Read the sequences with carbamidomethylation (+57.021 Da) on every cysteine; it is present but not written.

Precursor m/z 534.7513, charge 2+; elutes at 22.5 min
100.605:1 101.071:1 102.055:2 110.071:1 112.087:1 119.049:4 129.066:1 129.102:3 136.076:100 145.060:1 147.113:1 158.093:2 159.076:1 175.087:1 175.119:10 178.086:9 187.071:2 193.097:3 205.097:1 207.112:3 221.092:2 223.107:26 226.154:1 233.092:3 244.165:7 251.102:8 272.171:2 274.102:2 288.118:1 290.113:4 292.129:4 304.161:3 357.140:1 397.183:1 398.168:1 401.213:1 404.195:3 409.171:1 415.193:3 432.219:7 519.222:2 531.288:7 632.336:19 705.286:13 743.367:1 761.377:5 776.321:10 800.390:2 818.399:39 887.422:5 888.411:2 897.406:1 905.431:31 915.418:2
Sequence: YSGETVQER
P(correct): 99%
Molecular formula: C44H69N13O18; Error: -0.3 ppm; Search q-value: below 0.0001; Observed mass: 1067.488 Da; Order not shown by the fragments: none
Fragment annotation: {"136.076": "immonium Y", "818.399": "y7", "905.431": "y8", "223.107": "a2", "632.336": "y5", "175.119": "y1", "251.102": "b2", "531.288": "y4", "432.219": "y3", "761.377": "y6", "887.422": "y8-H2O", "290.113": "b3-H2O", "415.193": "y3-NH3", "233.092": "b2-H2O", "304.161": "y2", "800.390": "y7-H2O", "187.071": "internal GE", "888.411": "y8-NH3", "102.055": "immonium E", "158.093": "y1-NH3", "274.102": "internal SGE", "101.071": "immonium Q", "743.367": "y6-H2O", "288.118": "internal GET", "145.060": "internal SG", "159.076": "internal GE-CO", "112.087": "immonium R-NH3"}

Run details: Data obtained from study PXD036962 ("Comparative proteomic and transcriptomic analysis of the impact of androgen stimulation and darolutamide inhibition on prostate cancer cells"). Organism of origin: Homo sapiens. Experimental condition: strain: VCaP; material: prostate cancer cell line. Proteolysis: trypsin. MS instrument: Q Exactive Plus | fragmentation: HCD.